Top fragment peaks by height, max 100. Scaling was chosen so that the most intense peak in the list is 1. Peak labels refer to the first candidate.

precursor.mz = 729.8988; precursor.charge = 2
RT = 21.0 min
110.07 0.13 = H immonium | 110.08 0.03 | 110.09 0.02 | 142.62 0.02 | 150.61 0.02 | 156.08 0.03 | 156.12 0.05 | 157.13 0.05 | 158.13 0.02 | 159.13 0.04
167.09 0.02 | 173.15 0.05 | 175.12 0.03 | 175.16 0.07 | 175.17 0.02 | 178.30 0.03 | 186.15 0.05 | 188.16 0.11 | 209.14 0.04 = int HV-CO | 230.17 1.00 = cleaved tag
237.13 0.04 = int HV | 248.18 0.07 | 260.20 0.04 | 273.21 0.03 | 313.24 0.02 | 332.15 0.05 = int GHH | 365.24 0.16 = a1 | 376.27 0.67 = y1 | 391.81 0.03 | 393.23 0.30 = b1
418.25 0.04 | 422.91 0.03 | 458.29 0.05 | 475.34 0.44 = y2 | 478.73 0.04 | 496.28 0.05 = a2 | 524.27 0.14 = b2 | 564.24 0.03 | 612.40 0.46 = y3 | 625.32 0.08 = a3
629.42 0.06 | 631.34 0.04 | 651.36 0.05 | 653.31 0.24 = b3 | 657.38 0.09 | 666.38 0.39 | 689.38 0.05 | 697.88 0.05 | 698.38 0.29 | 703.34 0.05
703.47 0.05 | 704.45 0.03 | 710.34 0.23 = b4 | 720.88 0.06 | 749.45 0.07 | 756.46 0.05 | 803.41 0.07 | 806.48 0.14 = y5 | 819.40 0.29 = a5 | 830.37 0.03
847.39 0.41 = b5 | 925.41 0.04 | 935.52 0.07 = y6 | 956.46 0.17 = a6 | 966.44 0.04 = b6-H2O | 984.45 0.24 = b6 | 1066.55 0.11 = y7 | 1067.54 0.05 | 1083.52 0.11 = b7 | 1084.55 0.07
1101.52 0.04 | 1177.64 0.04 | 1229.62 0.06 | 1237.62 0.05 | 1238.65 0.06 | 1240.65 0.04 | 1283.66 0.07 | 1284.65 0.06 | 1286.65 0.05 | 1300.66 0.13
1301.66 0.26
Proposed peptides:
1. [TMT6plex]-YMEGHHVK[TMT6plex] (0.99)
Modified residues: a TMT 6/10/11-plex tag on the N-terminus and a TMT 6/10/11-plex tag on K8
Elemental formula: C60[13C]8H105N15[15N]2O16S
Theoretical neutral mass: 1457.7855 Da
Error: -1.7 ppm
Bonds covered: 7 of 7
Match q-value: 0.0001
Source protein: Mitochondrial import inner membrane translocase subunit TIM50 (Timm50, Q9D880)
Position in protein: 225-232
Taxon: Mus musculus
Neutral mass: 1457.783 Da

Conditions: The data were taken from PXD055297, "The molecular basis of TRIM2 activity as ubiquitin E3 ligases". Organisms in this study: Homo sapiens and Mus musculus. Sample conditions: method: TMT isobaric labelling, high pH reversed-phase fractionation, nanoLC-MS/MS DDA; fraction: fraction 11. Proteolytic enzyme: trypsin. The fragmentation method was HCD.